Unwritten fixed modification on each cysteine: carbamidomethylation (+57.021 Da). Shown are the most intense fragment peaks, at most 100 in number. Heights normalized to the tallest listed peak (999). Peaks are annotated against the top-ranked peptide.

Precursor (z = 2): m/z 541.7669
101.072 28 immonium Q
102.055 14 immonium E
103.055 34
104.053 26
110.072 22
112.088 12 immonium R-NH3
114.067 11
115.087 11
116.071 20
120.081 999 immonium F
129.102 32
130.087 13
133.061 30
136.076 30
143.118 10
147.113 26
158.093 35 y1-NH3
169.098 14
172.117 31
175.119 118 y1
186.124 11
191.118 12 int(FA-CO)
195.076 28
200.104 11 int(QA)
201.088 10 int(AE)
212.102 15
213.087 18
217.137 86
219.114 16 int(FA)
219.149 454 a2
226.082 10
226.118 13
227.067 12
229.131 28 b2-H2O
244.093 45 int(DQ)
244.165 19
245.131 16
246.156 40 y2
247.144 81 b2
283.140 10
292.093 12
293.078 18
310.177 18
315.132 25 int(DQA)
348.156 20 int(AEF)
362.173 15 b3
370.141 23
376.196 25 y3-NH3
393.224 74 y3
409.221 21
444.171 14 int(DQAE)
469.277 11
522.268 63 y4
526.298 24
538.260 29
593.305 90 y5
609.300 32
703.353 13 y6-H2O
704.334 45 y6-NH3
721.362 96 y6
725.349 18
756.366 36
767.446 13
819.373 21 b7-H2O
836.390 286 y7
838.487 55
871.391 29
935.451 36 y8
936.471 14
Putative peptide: FVDQAEFAR, probability 99%
Chemical formula: C49H71N13O15
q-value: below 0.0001
Order taken from the database: none

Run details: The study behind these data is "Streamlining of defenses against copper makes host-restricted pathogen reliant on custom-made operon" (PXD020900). Source organism: Bordetella bronchiseptica. Experimental condition: material: cells; medium: Stainer-Scholte medium. The digesting enzyme was trypsin. Instrument = Q Exactive.